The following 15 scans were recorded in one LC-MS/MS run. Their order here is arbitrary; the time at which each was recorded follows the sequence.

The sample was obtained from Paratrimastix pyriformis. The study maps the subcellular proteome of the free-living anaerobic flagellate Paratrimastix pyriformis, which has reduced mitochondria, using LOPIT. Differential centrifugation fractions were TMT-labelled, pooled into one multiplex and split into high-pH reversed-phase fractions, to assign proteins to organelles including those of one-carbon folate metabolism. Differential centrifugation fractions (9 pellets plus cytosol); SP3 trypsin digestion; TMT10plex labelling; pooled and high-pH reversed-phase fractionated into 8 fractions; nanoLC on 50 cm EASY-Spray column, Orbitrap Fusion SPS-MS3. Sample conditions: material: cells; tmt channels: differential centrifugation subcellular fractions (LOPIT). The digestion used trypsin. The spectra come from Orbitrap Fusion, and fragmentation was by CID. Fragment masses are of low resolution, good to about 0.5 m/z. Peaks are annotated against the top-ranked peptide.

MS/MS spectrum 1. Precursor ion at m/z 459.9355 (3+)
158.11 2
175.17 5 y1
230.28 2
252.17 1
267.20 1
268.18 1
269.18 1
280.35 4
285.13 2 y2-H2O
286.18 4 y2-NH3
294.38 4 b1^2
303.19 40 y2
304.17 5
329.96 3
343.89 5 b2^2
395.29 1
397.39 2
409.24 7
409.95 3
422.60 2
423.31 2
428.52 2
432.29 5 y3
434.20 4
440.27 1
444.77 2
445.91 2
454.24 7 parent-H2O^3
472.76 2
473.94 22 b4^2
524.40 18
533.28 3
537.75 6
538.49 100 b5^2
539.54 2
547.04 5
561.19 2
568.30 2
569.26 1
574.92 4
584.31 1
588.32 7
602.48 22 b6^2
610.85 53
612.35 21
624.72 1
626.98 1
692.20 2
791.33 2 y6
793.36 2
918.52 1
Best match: [+229.1629]-K[+229.1629]VMEEQR, 99%
Retention time: 40.5 min

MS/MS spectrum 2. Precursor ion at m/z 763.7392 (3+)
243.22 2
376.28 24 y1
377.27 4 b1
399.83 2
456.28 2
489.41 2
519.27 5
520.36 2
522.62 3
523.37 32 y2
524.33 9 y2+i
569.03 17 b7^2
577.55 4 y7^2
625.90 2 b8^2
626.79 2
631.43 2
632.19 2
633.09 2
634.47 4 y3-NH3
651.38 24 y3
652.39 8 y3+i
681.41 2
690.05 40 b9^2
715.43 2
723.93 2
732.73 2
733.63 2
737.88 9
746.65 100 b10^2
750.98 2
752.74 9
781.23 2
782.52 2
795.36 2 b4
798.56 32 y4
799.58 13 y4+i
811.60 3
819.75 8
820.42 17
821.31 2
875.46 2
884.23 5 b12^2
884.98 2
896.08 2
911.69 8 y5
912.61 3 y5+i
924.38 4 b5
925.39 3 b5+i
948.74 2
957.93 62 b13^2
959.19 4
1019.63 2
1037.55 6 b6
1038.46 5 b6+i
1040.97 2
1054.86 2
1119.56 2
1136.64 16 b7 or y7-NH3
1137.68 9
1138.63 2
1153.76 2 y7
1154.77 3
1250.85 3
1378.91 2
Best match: [+229.1629]-FC[+57.0215]EEELVNQLFQFK[+229.1629], 99%
Retention time: 162.9 min

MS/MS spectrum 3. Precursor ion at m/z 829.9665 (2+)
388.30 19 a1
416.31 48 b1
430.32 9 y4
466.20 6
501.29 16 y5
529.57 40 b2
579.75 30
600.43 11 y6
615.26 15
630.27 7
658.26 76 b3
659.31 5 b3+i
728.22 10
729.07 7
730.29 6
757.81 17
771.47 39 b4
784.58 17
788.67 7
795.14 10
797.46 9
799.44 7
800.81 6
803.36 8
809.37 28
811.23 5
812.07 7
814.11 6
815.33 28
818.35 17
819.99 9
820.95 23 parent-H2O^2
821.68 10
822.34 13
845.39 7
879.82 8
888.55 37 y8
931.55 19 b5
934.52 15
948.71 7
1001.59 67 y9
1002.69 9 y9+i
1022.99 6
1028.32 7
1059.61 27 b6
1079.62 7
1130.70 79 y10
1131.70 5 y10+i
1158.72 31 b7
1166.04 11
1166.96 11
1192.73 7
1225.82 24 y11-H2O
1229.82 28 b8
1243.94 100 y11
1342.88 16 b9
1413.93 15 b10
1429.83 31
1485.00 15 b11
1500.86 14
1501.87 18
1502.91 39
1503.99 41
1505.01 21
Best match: [+229.1629]-WLELC[+57.0215]QVALAAR, 99%
Retention time: 134.7 min

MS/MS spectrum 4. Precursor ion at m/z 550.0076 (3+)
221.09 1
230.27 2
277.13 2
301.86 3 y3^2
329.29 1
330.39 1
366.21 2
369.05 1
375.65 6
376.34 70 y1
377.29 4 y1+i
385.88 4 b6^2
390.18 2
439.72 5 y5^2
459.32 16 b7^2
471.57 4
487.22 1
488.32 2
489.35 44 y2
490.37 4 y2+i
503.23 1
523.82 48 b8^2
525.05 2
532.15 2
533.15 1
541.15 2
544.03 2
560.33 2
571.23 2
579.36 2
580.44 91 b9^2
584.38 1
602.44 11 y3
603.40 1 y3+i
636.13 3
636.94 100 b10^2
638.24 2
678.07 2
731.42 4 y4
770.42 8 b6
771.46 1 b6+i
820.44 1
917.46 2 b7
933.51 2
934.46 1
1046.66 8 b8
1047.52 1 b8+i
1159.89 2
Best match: [+229.1629]-SSVGPLFELLK[+229.1629], 99%
Retention time: 142.8 min

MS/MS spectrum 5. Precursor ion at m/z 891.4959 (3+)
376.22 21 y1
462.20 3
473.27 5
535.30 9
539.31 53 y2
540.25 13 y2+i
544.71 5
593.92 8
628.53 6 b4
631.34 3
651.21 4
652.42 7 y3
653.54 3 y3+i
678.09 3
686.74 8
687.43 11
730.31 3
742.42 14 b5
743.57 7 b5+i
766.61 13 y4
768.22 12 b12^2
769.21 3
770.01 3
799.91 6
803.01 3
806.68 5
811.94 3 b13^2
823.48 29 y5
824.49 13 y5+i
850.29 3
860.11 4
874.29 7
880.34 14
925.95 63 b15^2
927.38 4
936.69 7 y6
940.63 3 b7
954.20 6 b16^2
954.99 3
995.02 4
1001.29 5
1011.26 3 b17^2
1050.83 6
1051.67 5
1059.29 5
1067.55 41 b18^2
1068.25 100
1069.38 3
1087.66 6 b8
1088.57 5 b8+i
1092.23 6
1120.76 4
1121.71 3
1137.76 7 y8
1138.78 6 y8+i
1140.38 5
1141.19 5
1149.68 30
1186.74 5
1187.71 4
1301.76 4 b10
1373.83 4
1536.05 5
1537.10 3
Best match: [+229.1629]-ALTLNPTFVDAYSNLGNIYK[+229.1629], 99%
Retention time: 152.9 min

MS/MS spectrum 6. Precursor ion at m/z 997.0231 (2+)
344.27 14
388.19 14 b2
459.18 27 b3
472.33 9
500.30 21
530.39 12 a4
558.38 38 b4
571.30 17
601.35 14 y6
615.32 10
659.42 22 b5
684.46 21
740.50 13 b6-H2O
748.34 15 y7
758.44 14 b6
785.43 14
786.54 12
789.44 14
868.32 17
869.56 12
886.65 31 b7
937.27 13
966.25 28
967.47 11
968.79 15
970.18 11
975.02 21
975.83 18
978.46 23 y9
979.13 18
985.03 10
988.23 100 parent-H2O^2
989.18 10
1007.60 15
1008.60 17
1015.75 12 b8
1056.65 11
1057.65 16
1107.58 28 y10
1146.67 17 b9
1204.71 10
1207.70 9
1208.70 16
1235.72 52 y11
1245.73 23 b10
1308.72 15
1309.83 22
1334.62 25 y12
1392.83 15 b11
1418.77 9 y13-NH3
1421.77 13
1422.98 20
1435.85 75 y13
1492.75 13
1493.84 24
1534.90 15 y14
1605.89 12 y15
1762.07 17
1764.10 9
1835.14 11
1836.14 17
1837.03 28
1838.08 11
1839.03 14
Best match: [+229.1629]-GTAVTVQEMVFGNTGPR, 99%
Retention time: 115.7 min

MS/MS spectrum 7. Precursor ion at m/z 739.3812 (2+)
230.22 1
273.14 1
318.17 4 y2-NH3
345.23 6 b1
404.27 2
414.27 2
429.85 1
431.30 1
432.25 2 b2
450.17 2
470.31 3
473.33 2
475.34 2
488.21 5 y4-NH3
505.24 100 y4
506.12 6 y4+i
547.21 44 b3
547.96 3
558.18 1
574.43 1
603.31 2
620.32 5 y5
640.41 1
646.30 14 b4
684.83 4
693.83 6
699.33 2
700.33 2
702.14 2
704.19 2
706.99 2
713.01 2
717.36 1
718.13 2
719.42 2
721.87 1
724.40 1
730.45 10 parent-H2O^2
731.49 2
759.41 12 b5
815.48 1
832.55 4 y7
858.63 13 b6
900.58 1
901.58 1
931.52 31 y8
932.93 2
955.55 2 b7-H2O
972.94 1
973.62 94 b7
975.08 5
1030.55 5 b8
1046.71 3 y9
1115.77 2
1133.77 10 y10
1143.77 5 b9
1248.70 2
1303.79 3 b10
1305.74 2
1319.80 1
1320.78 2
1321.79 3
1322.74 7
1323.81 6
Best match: [+229.1629]-DSDVLVDGLC[+57.0215]R, 99%
Retention time: 94.9 min

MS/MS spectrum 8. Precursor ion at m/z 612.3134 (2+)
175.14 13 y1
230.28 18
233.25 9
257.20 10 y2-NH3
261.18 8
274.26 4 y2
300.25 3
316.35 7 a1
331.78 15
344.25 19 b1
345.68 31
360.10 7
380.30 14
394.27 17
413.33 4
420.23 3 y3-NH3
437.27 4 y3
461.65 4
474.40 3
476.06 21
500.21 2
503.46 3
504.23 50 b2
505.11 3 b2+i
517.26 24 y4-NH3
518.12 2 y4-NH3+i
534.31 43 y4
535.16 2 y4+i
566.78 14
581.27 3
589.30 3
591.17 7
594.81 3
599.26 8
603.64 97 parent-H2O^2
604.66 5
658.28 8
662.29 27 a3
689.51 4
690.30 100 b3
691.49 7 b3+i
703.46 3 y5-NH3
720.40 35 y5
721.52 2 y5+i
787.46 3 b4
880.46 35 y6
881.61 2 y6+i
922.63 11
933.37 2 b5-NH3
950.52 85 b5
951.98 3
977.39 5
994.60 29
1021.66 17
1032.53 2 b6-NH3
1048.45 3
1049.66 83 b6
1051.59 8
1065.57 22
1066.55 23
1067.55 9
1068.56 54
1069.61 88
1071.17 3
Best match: [+229.1629]-NC[+57.0215]WPYVR, 99%
Retention time: 76.8 min

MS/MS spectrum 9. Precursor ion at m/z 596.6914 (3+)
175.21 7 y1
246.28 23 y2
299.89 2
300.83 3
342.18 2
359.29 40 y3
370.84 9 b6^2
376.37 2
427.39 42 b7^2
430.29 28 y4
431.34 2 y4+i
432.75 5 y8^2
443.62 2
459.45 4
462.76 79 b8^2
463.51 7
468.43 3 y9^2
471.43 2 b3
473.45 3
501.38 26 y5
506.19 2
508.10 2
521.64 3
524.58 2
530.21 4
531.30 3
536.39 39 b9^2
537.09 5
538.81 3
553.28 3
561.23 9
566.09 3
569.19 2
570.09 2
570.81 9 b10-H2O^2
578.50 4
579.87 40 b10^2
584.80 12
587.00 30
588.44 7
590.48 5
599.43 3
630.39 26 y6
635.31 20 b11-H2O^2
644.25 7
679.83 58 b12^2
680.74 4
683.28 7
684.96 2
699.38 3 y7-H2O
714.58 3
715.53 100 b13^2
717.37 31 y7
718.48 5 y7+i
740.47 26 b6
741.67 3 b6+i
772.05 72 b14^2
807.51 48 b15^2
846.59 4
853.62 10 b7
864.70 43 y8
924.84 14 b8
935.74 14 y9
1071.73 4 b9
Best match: [+229.1629]-ALGVLGLAFSEAALAR, 99%
Retention time: 160.5 min

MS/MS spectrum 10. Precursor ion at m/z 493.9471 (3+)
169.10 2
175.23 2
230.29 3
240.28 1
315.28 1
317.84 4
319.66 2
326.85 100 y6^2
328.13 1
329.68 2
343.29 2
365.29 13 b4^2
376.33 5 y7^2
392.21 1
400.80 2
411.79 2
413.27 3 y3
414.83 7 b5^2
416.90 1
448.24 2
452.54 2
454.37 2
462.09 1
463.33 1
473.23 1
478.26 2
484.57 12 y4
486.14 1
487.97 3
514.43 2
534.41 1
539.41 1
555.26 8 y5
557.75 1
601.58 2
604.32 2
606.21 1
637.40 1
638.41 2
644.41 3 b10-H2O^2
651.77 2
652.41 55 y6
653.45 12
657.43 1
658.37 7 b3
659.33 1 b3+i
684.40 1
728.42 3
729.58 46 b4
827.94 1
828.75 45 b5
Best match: [+229.1629]-LWEAVPAATHR, 99%
Retention time: 82.6 min

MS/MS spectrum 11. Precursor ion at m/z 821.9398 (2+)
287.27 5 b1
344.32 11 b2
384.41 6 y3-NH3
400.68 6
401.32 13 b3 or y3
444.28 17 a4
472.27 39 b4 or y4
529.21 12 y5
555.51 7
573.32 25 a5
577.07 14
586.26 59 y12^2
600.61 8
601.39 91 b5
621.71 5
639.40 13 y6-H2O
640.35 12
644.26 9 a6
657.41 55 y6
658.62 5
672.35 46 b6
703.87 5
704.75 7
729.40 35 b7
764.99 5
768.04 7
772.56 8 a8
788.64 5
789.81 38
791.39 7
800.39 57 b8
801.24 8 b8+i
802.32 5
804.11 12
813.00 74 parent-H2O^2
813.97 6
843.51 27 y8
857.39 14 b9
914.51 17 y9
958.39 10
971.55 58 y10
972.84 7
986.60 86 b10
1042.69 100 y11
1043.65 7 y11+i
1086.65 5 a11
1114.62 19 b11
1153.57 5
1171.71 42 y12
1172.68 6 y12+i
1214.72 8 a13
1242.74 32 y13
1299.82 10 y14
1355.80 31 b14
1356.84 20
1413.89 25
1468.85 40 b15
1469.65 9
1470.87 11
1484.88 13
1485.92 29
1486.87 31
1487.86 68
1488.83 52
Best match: [+229.1629]-GGGAEAGAGEQGALLR, 99%
Retention time: 64.1 min

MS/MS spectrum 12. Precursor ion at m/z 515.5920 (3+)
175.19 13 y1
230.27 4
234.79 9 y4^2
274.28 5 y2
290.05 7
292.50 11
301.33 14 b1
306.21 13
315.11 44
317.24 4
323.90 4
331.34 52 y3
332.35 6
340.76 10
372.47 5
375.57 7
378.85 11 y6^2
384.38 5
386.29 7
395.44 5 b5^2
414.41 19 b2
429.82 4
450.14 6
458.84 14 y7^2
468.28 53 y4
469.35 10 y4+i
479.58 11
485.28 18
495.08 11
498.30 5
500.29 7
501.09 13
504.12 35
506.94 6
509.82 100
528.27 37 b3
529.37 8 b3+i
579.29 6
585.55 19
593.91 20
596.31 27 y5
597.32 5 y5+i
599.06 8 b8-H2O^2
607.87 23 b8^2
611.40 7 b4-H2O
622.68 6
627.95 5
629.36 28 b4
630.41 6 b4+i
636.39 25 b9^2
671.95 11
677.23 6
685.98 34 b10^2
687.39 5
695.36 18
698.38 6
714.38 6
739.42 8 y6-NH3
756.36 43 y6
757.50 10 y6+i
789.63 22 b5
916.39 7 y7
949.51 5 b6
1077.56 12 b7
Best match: [+229.1629]-AINTC[+57.0215]C[+57.0215]QHGVR, 99%
Retention time: 36.0 min

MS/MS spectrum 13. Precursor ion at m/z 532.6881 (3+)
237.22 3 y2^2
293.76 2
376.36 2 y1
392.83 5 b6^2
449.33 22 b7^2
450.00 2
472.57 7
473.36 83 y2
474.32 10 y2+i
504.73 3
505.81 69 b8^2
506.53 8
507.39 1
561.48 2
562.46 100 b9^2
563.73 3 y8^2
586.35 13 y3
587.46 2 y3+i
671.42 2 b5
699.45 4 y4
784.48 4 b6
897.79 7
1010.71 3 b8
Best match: [+229.1629]-AVAEALLIIPK[+229.1629], 99%
Retention time: 137.8 min

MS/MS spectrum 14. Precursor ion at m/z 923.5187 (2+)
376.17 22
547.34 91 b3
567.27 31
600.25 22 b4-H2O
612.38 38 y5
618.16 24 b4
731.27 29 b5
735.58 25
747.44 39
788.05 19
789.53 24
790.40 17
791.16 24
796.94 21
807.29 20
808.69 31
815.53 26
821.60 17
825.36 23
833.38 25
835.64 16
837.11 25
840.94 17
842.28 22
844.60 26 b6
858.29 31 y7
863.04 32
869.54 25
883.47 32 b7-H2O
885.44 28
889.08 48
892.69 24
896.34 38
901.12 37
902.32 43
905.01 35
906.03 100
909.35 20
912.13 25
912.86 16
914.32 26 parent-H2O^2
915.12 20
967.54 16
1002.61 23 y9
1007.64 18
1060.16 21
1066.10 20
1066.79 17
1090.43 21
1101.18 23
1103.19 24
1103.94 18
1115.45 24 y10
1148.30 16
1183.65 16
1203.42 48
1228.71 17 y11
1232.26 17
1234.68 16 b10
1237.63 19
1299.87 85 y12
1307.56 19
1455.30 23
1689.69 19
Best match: [+229.1629]-DSDAILGSFVPLINR, 99%
Retention time: 150.1 min

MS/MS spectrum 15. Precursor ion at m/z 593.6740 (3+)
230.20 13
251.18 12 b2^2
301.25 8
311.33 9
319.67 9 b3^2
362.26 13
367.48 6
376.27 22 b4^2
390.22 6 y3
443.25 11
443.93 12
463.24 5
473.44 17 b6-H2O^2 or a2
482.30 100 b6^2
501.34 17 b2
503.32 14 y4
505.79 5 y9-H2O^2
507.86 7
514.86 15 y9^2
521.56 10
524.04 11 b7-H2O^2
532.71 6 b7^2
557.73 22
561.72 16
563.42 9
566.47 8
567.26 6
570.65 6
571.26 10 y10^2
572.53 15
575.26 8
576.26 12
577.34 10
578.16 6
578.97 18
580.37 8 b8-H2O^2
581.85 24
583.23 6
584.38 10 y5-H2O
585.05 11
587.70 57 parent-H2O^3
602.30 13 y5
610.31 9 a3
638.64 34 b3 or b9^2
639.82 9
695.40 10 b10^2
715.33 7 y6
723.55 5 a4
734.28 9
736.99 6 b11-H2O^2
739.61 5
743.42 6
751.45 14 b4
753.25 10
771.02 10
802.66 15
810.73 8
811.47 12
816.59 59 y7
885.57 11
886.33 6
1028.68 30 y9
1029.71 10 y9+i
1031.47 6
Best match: [+229.1629]-RDHLPDTLVLTNR, 99%
Retention time: 70.2 min